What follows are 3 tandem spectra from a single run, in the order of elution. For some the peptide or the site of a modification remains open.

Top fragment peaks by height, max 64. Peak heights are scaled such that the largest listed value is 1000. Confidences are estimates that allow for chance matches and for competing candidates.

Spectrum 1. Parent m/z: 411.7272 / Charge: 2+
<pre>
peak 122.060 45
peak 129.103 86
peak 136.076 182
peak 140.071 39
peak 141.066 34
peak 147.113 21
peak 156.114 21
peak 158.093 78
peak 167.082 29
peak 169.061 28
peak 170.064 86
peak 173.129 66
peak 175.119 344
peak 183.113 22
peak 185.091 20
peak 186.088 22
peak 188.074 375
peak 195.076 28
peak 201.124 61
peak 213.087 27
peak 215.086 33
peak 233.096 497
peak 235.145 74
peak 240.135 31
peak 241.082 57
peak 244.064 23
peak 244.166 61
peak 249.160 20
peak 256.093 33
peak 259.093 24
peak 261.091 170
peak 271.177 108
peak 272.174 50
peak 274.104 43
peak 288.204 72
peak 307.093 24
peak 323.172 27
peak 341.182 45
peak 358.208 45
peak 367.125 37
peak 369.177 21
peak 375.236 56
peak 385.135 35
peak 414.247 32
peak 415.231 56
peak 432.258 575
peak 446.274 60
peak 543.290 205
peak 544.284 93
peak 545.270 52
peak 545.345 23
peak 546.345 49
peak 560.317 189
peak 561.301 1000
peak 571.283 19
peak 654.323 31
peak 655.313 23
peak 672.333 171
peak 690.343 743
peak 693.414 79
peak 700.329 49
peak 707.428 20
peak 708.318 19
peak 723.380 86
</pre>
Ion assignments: 175.119 = y(1), 288.204 = y(2), 446.274 = y(4), 560.317 = y(5), 723.380 = y(6), 158.093 = y(1)-NH3, 271.177 = y(2)-NH3, 543.290 = y(5)-NH3, 235.145 = a(2), 136.076 = imm Y
Proposed peptides:
1. VYNGTIR 0.85
Calculated mass: 821.4396 Da
Precursor mass error: +0.4 ppm
Intensity explained: 21%
Residues whose order the peaks leave open: G4-T5
Probably mixed in: MEEGSLR (2+), giving 261.091 = b(2), 375.236 = y(3), 432.258 = y(4), 561.301 = y(5), 690.343 = y(6)

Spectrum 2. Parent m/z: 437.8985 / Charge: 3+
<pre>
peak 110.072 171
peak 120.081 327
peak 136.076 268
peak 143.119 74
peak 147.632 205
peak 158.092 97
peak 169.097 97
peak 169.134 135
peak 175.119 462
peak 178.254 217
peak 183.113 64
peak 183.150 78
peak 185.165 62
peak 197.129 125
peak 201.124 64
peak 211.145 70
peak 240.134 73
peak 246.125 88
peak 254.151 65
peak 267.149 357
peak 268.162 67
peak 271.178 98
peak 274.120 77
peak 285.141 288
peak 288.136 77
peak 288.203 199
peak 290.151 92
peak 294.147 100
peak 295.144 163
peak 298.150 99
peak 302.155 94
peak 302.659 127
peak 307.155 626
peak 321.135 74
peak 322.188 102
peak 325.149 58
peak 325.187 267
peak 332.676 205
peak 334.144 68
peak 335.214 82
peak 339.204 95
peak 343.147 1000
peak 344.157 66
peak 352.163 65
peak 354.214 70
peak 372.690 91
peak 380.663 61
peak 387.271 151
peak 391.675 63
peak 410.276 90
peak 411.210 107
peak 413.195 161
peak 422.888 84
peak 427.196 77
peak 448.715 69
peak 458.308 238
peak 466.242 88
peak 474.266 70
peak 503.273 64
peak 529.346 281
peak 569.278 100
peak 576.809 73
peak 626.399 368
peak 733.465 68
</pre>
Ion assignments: no assignments
Proposed peptides: not identified

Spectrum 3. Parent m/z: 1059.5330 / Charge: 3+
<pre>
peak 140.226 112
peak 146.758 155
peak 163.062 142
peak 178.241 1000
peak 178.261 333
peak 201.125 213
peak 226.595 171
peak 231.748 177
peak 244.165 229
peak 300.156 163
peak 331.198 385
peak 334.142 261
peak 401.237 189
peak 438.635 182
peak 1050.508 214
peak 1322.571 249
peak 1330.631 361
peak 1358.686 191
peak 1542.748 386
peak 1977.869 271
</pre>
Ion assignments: no assignments
Proposed peptides: unassigned

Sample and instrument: Taxonomy: Moorella thermoacetica ATCC 39073. Sample conditions: strain: ATCC 39073. The protease here was trypsin. Peptides were fragmented with HCD and the spectra were recorded on Orbitrap Fusion Lumos.